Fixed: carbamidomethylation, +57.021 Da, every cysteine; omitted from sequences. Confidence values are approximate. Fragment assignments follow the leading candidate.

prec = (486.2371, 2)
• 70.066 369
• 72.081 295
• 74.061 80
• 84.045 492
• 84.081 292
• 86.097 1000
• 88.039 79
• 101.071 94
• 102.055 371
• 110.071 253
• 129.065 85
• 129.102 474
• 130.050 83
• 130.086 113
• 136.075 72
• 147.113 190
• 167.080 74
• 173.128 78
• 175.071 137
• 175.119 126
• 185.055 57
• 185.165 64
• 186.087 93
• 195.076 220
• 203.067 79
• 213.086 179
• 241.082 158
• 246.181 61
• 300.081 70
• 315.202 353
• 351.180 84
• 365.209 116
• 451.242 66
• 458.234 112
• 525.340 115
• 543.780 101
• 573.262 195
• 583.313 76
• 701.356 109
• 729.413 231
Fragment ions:
  70.066 immonium P
  84.045 immonium E-H2O
  84.081 immonium K-NH3
  86.097 immonium L/I
  88.039 a1
  102.055 immonium E
  129.102 y1-H2O
  130.086 y1-NH3
  147.113 y1
  175.071 a2
  185.055 b2-H2O
  203.067 b2
  300.081 b3-H2O
  315.202 y3
  525.340 y5
Potential peptides:
#1 DSDEPIPAK (98%)
Mods: none
Elemental formula: C41H66N10O17
Monoisotopic mass: 970.4607 Da
Intensity explained: 57%
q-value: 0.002
From protein: Glyoxylate reductase/hydroxypyruvate reductase (GRHPR, Q9UBQ7)
Position in protein: 35-43
Observed mass: 970.460 Da
Termini: one end was not made by the enzyme

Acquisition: The sample originates from Homo sapiens. Recorded for this sample: material: medulla oblongata; clinical group: normal. Digestion was done with trypsin. The instrument in this experiment was Q Exactive HF; ions were fragmented by HCD.